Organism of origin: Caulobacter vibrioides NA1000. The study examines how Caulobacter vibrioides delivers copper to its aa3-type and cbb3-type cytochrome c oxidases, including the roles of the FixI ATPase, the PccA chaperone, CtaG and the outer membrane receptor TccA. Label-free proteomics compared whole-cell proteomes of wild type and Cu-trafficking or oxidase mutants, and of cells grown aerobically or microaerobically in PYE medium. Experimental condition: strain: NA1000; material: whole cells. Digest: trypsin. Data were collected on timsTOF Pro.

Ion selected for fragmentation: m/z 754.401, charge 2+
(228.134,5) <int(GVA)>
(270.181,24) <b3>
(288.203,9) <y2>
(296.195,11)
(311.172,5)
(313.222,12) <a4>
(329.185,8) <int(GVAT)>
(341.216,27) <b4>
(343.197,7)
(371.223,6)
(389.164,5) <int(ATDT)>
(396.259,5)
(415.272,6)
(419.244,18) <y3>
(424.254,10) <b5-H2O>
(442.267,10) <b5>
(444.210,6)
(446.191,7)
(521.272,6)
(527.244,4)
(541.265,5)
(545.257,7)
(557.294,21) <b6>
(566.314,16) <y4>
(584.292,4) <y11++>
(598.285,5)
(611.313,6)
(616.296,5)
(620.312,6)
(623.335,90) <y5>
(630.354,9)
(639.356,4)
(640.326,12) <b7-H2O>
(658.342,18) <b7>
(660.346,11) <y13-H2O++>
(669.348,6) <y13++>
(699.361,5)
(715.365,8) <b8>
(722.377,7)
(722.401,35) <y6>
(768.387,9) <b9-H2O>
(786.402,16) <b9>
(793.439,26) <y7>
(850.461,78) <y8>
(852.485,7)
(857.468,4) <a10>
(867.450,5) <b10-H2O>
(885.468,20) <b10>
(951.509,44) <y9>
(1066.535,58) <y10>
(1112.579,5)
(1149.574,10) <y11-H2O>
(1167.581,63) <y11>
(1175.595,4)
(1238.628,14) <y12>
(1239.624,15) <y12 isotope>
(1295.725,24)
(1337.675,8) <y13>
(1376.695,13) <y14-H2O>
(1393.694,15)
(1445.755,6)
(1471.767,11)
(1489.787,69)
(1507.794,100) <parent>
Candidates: {"LGVATDTGAVGFMIR": "confident, 99%"}
Mods: none
Formula: C66H110N18O20S
Calculated mass: 1506.7864 Da
Matched intensity: 76%
Species: Caulobacter vibrioides
Observed mass: 1506.787 Da